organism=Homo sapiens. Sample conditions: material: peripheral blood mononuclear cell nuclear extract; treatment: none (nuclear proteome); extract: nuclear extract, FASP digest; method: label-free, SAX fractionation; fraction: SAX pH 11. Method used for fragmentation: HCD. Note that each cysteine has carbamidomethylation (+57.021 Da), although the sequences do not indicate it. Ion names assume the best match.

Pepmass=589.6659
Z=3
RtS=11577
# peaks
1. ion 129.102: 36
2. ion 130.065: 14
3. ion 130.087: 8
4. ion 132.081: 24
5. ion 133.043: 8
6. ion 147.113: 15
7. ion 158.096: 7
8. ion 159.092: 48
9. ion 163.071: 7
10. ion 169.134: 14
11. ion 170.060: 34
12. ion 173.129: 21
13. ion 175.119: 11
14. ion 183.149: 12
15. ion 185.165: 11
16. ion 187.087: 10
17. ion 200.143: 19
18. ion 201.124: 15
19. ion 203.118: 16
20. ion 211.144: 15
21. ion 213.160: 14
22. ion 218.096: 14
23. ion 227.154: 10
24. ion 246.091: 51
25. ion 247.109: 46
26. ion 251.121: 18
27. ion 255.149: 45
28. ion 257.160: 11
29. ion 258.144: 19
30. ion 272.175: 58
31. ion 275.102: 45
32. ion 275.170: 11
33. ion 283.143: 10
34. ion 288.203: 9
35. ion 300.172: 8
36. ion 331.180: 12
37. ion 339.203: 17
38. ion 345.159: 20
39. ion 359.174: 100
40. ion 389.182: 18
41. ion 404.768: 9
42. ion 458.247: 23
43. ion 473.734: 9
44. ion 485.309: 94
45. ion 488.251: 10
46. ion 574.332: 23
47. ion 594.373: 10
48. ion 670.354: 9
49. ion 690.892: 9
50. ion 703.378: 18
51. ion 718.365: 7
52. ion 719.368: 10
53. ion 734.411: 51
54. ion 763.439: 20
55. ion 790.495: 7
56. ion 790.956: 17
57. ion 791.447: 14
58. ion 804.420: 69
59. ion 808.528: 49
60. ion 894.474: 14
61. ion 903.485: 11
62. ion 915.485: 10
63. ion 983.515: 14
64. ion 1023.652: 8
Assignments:
129.102 → y1-H2O
130.087 → y1-NH3
147.113 → y1
159.092 → immonium W
257.160 → y2-H2O
258.144 → y2-NH3
272.175 → a2
275.170 → y2
300.172 → b2
339.203 → int PLQ
404.768 → y7 2+
485.309 → y4
690.892 → y12 2+
734.411 → y13 2+
790.956 → y14 2+
808.528 → y7
1023.652 → y9
Putative peptide: WLSDNQSKPLIPLQK, firm
Formula: C81H131N21O23; Calculated monoisotopic mass: 1765.9727 Da; Mass error: +1.8 ppm; Intensity explained: 33%; Backbone bonds with an ion: 8 of 14; Source protein: Erbin (ERBIN, Q96RT1); Residues: 397-411; Measured neutral mass: 1765.976 Da; Order taken from the database: D4-Q6, S7-K8, P9-I11, P12-L13